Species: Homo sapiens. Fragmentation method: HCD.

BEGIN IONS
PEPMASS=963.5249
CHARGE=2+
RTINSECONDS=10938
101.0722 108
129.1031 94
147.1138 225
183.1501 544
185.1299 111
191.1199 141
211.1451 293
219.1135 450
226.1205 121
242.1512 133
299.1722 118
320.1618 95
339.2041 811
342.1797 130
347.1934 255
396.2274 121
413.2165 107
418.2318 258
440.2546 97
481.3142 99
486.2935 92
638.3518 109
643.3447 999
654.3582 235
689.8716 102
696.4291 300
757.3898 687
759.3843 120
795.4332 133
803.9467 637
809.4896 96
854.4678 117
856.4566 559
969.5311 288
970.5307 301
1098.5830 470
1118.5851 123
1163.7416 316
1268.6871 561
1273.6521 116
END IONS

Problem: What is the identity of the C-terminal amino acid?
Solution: It is lysine (K).

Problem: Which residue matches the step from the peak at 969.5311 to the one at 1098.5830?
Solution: Gap: 129.0519 | Match: glutamate (E) | Residue mass: 129.0426

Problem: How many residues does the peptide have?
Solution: It contains 18 residues.

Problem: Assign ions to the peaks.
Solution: imm. Q at 101.0722, y1-H2O+ at 129.1031, y1+ at 147.1138, PL-CO internal at 183.1501, a2+ at 191.1199, PL internal at 211.1451, b2+ at 219.1135, PQ internal at 226.1205, LQ internal at 242.1512, LQG internal at 299.1722, b3+ at 320.1618, PLQ internal at 339.2041, y3+ at 347.1934, PLQG internal at 396.2274, y4+ at 418.2318, TPLQ internal at 440.2546, PLQGLE internal at 638.3518, y6+ at 643.3447, y13-H2O++ at 689.8716, y7+ at 757.3898, y15-NH3++ at 795.4332, y15++ at 803.9467, y16++ at 854.4678, y8+ at 856.4566, y9+ at 969.5311, y9+ iso1 at 970.5307, y10+ at 1098.5830, y12+ at 1268.6871

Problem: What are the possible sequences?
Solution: {"AFTPLQGLEIVNPQAAEK": "99%"}

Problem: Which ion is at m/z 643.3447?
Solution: The ion y6+ accounts for m/z 643.3447: the last 6 residues (PQAAEK), charge 1+.

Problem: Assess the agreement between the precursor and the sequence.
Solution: The theoretical value, m/z 963.5202, yields a relative error of +4.9 ppm.

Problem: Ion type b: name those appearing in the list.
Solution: b2 and b3.

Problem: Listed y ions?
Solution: y1, y3, y4, y6, y7, y8, y9, y10, y12, y15 and y16.